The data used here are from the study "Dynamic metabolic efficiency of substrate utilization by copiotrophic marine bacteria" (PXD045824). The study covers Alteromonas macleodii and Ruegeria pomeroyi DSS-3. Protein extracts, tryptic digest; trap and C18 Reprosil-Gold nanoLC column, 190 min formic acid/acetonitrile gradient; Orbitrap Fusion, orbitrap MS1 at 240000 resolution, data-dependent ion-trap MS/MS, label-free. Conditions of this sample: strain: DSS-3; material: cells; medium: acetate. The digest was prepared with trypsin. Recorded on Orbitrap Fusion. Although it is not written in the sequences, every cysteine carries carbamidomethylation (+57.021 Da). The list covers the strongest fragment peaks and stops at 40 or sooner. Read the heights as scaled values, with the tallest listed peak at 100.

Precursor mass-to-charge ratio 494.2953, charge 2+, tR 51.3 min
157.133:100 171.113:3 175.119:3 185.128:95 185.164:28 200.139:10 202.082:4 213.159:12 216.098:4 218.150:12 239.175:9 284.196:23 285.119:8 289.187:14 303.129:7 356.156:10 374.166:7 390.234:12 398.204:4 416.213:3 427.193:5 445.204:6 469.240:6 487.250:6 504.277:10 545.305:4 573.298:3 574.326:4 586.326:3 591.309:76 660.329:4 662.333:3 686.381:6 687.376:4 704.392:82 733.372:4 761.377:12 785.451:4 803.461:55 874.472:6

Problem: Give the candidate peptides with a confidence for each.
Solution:
1) ALVLSNTAAK (99%)

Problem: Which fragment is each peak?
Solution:
a2 157.133
b2 185.128
int(LV-28) 185.164
y2-18 200.139
int(SN) 202.082
int(LV) 213.159
int(NT) 216.098
y2 218.150
b3 284.196
int(SNT-18) 285.119
y3 289.187
int(SNT) 303.129
int(SNTA) 374.166
y4 390.234
int(LSNT) 416.213
y5-17 487.250
y5 504.277
y6-18 573.298
y6 591.309
y7-18 686.381
y7 704.392
y8-18 785.451
y8 803.461

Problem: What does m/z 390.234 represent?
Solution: mz=390.234; ion=y4; description=the last 4 residues (TAAK), charge 1+

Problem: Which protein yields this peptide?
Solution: 3-oxoadipate enol-lactone hydrolase (catD, Q5LKE7, Ruegeria pomeroyi), residues 114 to 123.

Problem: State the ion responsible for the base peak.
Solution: At m/z 157.133: a2, corresponding to the first 2 residues (AL), charge 1+, minus CO.

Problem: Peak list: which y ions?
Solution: y2, y3, y4, y5, y6, y7 and y8.